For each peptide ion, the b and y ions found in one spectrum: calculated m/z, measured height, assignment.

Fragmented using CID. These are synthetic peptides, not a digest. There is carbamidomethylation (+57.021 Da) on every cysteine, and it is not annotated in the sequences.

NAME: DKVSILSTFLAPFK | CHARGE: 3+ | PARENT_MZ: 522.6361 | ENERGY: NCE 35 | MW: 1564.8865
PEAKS
196.121; 1 <y3^2> / 231.639; 1 <y4^2> / 244.129; 4 <b2> / 272.160; 1 <b5^2> / 288.181; 4 <y5^2> / 294.181; 2 <y2> / 328.703; 6 <b6^2> / 343.198; 1 <b3> / 361.715; 18 <y6^2> / 372.219; 9 <b7^2> /
391.234; 43 <y3> / 412.239; 19 <y7^2> / 422.742; 3 <b8^2> / 430.230; 2 <b4> / 455.755; 24 <y8^2> / 462.271; 80 <y4> / 496.277; 64 <b9^2> / 512.297; 9 <y9^2> / 543.314; 27 <b5> / 552.819; 64 <b10^2> /
568.839; 1 <y10^2> / 575.355; 100 <y5> / 588.337; 40 <b11^2> / 612.355; 1 <y11^2> / 636.864; 2 <b12^2> / 656.398; 17 <b6> / 710.398; 10 <b13^2> / 722.424; 35 <y6> / 743.430; 9 <b7> / 823.471; 8 <y7> /
844.477; 8 <b8> / 910.503; 7 <y8> / 991.546; 7 <b9> / 1023.587; 1 <y9> / 1175.667; 1 <b11>

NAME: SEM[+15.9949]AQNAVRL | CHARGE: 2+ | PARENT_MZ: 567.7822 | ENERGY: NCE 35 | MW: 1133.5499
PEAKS
217.082; 4 <b2> / 288.203; 66 <y2> / 350.709; 1 <y6^2> / 364.117; 8 <b3> / 387.271; 25 <y3> / 435.154; 11 <b4> / 458.309; 19 <y4> / 459.745; 54 <y8^2> / 502.235; 100 <b9^2> / 524.266; 4 <y9^2> /
563.213; 1 <b5> / 572.352; 12 <y5> / 677.256; 8 <b6> / 700.410; 20 <y6> / 748.293; 13 <b7> / 771.447; 27 <y7> / 847.361; 30 <b8> / 918.483; 13 <y8> / 1003.463; 1 <b9> / 1047.525; 1 <y9>

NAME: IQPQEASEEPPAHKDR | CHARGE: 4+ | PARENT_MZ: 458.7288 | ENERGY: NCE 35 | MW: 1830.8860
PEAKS
140.085; 1 <y3^3> / 175.119; 3 <y1> / 185.771; 3 <y4^3> / 209.450; 1 <y5^3> / 209.624; 1 <y3^2> / 242.150; 21 <b2> / 274.152; 1 <y7^3> / 278.154; 1 <y4^2> / 290.146; 2 <y2> / 313.672; 1 <y5^2> /
317.167; 2 <y8^3> / 339.203; 1 <b3> / 360.181; 7 <y9^3> / 362.198; 2 <y6^2> / 389.191; 21 <y10^3> / 410.725; 30 <y7^2> / 412.870; 11 <y11^3> / 418.241; 4 <y3> / 467.261; 6 <b4> / 475.246; 18 <y8^2> /
530.922; 43 <y14^3> / 539.767; 40 <y9^2> / 553.265; 3 <b15^3> / 555.300; 2 <y4> / 573.608; 6 <y15^3> / 583.283; 100 <y10^2> / 596.304; 29 <b5> / 618.802; 9 <y11^2> / 626.337; 2 <y5> / 667.341; 13 <b6> /
683.323; 2 <y12^2> / 723.390; 1 <y6> / 747.353; 1 <y13^2> / 754.373; 3 <b7> / 795.879; 1 <y14^2> / 820.442; 2 <y7> / 829.394; 1 <b15^2> / 883.416; 2 <b8>